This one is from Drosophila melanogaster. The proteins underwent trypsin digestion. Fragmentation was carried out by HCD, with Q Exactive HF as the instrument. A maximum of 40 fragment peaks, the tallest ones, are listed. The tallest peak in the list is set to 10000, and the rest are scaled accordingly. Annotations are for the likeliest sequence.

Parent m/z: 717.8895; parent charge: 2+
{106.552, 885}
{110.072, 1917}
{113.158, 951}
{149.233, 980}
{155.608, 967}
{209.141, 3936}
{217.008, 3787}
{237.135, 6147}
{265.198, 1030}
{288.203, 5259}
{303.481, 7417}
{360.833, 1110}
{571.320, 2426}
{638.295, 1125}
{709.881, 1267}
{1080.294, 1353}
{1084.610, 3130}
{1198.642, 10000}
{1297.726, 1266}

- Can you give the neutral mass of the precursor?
  1433.764 Da; that is (m/z − 1.00728) times 2.

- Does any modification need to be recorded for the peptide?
  Negative.

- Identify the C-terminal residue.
  Arginine, symbol R.

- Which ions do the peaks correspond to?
    288.20 y2
  571.32 y5
  1084.61 y10
  1198.64 y11
  237.14 b2
  638.30 b6
  209.14 a2
  110.07 immonium H

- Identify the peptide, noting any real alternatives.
  * HVNGTELLPADLR | very high, 99%

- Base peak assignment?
  Identity of m/z 1198.642: y11 - the last 11 residues (NGTELLPADLR), charge 1+.

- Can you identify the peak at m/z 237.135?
  The m/z 237.135 peak is b2, meaning the first 2 residues (HV), charge 1+.